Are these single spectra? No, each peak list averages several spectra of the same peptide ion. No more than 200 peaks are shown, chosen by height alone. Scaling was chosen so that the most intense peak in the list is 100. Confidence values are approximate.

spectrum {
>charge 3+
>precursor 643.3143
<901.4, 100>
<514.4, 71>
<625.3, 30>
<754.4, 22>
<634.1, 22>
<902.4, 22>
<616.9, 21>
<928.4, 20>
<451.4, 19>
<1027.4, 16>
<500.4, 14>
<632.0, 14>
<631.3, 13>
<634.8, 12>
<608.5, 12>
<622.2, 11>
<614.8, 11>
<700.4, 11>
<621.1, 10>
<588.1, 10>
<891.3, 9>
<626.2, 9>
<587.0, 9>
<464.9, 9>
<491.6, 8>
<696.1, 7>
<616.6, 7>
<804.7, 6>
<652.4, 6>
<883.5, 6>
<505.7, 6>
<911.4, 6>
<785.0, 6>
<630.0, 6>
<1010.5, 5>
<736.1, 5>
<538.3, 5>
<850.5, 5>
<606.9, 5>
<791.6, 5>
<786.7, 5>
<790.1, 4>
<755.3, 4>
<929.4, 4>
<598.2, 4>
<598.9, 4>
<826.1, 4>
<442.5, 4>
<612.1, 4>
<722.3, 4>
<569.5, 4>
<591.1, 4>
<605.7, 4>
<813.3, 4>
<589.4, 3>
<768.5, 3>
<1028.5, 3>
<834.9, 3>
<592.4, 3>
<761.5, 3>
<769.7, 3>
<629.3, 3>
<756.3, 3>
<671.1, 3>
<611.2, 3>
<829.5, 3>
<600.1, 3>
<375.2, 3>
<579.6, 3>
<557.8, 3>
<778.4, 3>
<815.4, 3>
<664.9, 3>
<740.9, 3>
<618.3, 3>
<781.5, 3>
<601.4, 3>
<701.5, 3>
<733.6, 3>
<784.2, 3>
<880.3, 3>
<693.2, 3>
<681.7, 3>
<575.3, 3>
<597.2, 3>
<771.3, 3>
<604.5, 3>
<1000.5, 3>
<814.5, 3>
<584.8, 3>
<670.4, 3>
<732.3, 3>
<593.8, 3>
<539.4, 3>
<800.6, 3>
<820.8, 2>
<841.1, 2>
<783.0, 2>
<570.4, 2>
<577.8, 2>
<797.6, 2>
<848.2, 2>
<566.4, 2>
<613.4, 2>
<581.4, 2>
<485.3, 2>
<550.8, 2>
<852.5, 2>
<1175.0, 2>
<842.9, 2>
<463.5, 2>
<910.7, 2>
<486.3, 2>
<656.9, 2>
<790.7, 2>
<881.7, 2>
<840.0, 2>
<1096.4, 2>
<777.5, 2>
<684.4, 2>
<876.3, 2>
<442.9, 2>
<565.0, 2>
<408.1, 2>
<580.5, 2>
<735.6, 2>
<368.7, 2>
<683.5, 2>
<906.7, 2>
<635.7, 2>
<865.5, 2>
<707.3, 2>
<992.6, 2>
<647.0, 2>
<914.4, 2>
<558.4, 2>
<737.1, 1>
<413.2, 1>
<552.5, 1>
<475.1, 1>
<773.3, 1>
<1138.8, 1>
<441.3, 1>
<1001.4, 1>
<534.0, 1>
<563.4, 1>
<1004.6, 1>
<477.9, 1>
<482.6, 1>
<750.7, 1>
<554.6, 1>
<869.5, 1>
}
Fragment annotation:
mz,ion
375.2,y(3)
451.4,y(7)²⁺
464.9,b(8)²⁺
514.4,b(9)²⁺
538.3,y(4)
539.4,y(4)+i
588.1,b(10)²⁺
614.8,y(10)²⁺
625.3,y(5)
626.2,y(5)+i
700.4,b(6)
701.5,b(6)+i
754.4,y(6)
755.3,y(6)+i
891.3,b(15)²⁺
901.4,y(7)
902.4,y(7)+i
928.4,b(8)
929.4,b(8)+i
1000.5,y(8)
1001.4,y(8)+i
1027.4,b(9)
1028.5,b(9)+i
Top hit: LTNEEINNVFESYDLK [secure, 99%]
Modifications: none; Formula: C85H130N20O31; Theoretical neutral mass: 1926.9211 Da; Matched intensity: 45%; Backbone bonds with an ion: 8 of 15; Source protein: RNA cytidine acetyltransferase (nat10, P87115); Organism: Schizosaccharomyces pombe; Order not shown by the fragments: L1-I6, D14-L15

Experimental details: The sample analysed here came from Schizosaccharomyces pombe. Fragmented by CID. MS2 resolution: low (0.5 m/z tolerance).